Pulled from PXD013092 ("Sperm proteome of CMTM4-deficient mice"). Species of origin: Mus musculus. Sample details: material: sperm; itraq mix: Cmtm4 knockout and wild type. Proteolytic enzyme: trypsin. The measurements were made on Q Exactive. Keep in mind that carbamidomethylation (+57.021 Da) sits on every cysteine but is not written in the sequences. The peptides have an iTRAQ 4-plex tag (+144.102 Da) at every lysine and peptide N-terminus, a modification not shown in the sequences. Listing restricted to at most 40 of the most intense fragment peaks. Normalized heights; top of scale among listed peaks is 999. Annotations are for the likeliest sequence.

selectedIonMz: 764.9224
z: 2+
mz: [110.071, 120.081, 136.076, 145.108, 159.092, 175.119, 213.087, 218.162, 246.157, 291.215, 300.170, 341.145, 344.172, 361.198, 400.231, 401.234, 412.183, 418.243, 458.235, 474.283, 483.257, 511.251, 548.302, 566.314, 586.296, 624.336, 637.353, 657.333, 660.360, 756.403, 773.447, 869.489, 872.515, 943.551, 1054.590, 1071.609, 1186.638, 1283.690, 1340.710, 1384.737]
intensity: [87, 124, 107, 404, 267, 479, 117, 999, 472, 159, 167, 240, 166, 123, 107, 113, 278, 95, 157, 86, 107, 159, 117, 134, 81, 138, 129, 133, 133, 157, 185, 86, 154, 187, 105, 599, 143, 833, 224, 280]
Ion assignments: 145.108: cleaved tag | 159.092: W immonium | 175.119: y1 | 213.087: int(PD) | 218.162: a1 | 246.157: b1 | 300.170: int(LW) | 341.145: int(PDQ) | 344.172: y2-NH3 | 361.198: y2 | 412.183: int(PDQA) | 458.235: b3 | 474.283: y3 | 511.251: int(PDQAV) | 586.296: b4 | 624.336: int(PDQAVL) | 657.333: b5 | 660.360: y4 | 756.403: b6 | 773.447: y5 | 869.489: b7 | 872.515: y6 | 943.551: y7 | 1054.590: y8-NH3 | 1071.609: y8 | 1186.638: y9 | 1283.690: y10
Peptide: TPDQAVLWLWR (99%)
Mods: only the fixed ones | Elemental formula: C70[13C]3H109N18[15N]O17 | Monoisotopic mass: 1527.8320 Da | Mass error: -1.1 ppm | Source protein: Sulfhydryl oxidase 2 (Qsox2, Q3TMX7) | Species: Mus musculus | Observed mass: 1527.830 Da | Residues the ladder does not order: none